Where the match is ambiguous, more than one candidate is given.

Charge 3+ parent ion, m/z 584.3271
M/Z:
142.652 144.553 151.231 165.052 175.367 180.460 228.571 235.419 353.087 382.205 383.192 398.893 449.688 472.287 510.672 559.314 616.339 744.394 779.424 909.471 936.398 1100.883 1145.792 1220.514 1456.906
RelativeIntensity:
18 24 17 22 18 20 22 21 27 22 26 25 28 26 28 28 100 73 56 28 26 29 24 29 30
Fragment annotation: 472.287 = y4, 559.314 = y5, 616.339 = y6, 744.394 = y7, 779.424 = b8-H2O, 383.192 = PLGD internal
Leading candidate: TPLGDILSPLQGSPLSR, 0.90
Mods: none
Theoretical neutral mass: 1749.9625 Da
Backbone bonds with an ion: 4 of 16
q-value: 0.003
From protein: Alpha/beta hydrolase fold (MSMEG_2777, A0QW20)
Position in protein: 161-177
Taxon: Mycolicibacterium smegmatis
Neutral mass: 1749.959 Da

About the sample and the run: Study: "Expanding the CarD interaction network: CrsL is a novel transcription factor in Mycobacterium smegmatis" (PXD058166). Sample source (organism): Mycolicibacterium smegmatis. Experimental condition: material: cells; genotype: wild type (untagged); time: stationary phase (24 h); medium: Middlebrook 7H9 with 0.2% glycerol and 0.05% Tween 80; extract: anti-FLAG immunoprecipitation eluate. Proteins were cut into peptides with trypsin. The measurements used Orbitrap Fusion Lumos as the mass spectrometer and HCD for fragmentation.